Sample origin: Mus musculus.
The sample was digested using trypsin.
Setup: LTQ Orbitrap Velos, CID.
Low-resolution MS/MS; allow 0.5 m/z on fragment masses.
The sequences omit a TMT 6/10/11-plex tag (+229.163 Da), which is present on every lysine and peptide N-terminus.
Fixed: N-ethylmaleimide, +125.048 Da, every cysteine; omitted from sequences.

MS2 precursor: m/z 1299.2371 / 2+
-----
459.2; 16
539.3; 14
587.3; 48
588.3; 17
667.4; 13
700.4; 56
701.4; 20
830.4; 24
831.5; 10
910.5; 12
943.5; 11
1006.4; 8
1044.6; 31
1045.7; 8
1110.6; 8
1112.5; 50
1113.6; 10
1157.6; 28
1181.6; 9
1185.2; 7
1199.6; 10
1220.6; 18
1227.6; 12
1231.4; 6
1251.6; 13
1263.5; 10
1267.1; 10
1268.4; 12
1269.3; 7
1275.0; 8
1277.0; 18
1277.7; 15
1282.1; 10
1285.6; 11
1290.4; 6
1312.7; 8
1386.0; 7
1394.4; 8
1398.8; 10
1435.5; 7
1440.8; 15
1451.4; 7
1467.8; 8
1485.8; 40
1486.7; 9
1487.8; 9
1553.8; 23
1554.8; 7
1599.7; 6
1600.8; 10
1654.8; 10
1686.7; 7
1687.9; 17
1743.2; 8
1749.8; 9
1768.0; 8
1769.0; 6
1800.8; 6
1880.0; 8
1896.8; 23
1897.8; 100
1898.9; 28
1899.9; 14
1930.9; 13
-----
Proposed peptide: SAAQLPLSN(+0.98)SLQLTLYQYK - 99%
Mods: deamidation on N9 | Error: +3.0 ppm | Measured neutral mass: 2596.460 Da
Fragment ions: b3 = 459.2, y2 = 539.3, b4 = 587.3, b4 isotope = 588.3, y3 = 667.4, b5 = 700.4, b5 isotope = 701.4, y4 = 830.4, y4 isotope = 831.5, b7 = 910.5, y5 = 943.5, y15(2+) = 1006.4, y6 = 1044.6, y6 isotope = 1045.7, b9 = 1112.5, b9 isotope = 1113.6, y7 = 1157.6, b10-H2O = 1181.6, b10 = 1199.6, y8 = 1285.6, precursor-H2O(2+) = 1290.4, b11 = 1312.7, y9 = 1398.8, b12 = 1440.8, y10-H2O = 1467.8, y10 = 1485.8, y10 isotope = 1486.7, b13 = 1553.8, b13 isotope = 1554.8, y11 = 1600.8, b14 = 1654.8, y12 = 1687.9, b15 = 1768.0, b15 isotope = 1769.0, y13 = 1800.8, y14-H2O = 1880.0, y14 = 1897.8, y14 isotope = 1898.9, b16 = 1930.9